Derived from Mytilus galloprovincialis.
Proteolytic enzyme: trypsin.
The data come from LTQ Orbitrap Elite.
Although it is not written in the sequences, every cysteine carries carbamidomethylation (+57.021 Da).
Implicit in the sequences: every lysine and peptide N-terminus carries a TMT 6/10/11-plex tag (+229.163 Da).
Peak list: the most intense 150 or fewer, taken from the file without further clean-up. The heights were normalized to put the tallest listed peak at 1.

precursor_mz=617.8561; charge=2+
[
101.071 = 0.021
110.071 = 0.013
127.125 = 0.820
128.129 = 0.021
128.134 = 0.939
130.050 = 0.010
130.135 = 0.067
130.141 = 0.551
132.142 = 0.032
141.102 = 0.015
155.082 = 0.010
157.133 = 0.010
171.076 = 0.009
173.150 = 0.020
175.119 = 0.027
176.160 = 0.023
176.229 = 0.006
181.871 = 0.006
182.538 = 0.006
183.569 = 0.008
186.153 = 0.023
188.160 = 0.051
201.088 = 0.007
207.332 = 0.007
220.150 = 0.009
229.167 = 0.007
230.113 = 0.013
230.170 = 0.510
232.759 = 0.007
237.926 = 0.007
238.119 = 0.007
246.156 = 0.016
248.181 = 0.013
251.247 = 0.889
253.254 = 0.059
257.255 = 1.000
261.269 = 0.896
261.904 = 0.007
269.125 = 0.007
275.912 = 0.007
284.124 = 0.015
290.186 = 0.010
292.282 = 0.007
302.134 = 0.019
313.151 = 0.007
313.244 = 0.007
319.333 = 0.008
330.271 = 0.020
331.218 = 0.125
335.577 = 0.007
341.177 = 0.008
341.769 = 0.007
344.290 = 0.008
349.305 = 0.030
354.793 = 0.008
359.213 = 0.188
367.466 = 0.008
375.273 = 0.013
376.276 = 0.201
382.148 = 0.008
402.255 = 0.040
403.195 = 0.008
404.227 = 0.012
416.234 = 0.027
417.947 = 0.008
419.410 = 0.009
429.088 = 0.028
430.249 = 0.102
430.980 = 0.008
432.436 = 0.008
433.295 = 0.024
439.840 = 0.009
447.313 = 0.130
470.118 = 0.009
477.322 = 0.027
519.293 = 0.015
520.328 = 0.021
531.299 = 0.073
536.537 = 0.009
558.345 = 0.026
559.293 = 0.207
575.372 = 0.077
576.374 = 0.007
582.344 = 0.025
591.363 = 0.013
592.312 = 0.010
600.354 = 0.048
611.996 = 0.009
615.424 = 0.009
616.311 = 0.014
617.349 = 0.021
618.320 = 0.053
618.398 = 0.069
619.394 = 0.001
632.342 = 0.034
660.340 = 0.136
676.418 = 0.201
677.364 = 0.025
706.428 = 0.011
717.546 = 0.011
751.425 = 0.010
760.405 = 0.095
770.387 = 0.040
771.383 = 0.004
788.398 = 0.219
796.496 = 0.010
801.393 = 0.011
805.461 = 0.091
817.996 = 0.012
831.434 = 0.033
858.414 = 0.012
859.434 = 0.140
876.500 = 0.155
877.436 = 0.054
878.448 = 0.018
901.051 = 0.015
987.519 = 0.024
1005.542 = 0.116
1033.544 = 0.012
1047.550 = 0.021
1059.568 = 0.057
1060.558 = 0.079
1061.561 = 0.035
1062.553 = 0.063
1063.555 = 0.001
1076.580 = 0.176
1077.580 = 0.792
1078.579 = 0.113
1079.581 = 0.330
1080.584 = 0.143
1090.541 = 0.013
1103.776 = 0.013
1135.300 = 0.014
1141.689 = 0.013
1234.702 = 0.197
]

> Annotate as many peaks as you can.
376.276 y1; 447.313 y2; 575.372 y3; 676.418 y4; 805.461 y5; 876.500 y6; 359.213 b1; 430.249 b2; 559.293 b3; 660.340 b4; 788.398 b5; 859.434 b6; 558.345 y3-NH3; 770.387 b5-H2O; 331.218 a1; 402.255 a2; 531.299 a3; 632.342 a4; 760.405 a5; 1234.702 precursor; 284.124 internal AET-H2O; 302.134 internal AET; 101.071 imm(Q); 230.170 tag ion; 127.125 reporter ion; 128.129 reporter ion; 128.134 reporter ion; 130.135 reporter ion; 130.141 reporter ion; 576.374 y3 isotope; 771.383 b5-H2O isotope

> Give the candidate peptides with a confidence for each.
EAETQAK
Match confidence: 99%
Other contenders: none

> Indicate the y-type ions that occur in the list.
y1, y2, y3, y4, y5 and y6.